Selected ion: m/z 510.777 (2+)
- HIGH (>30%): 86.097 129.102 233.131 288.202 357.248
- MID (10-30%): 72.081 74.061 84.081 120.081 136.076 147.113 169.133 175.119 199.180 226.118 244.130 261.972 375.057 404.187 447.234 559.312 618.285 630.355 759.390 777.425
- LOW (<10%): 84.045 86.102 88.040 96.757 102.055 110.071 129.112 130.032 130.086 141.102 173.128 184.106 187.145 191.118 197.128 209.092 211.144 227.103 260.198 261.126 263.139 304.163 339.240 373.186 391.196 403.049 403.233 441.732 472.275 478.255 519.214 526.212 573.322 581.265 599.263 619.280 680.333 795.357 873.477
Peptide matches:
- DKFAGVDIR (99%)
Mods: none; Calculated mass: 1019.5400 Da; Share of listed intensity explained: 42%; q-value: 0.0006; Protein match: Small ribosomal subunit protein uS9 (TRIADDRAFT_35244, B3RL04); Location: 56-64; Neutral mass: 1019.539 Da; Order taken from the database: D1-K2, G5-V6
Peak identities: immonium V = 72.081, immonium K-NH3 = 84.081, immonium L/I = 86.097, a1 = 88.040, immonium F = 120.081, immonium R = 129.112, y1 = 175.119, b2-H2O = 226.118, b2-NH3 = 227.103, b2 = 244.130, y2 = 288.202, b3-H2O = 373.186, b3 = 391.196, y3 = 403.233, y5 = 559.312, y6 = 630.355, y7 = 777.425
Likely interfering peptide: M[+15.9949]LGETDPLK [z=2] - y1 = 147.113, y2 = 260.198, b2 = 261.126, y3 = 357.248, y4 = 472.275, y5 = 573.322, y7 = 759.390

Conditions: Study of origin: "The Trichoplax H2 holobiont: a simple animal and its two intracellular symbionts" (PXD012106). The sample was prepared from Trichoplax sp. H2. Recorded for this sample: material: whole animals. The proteins underwent trypsin digestion. The spectra come from Q Exactive, and fragmentation was by HCD.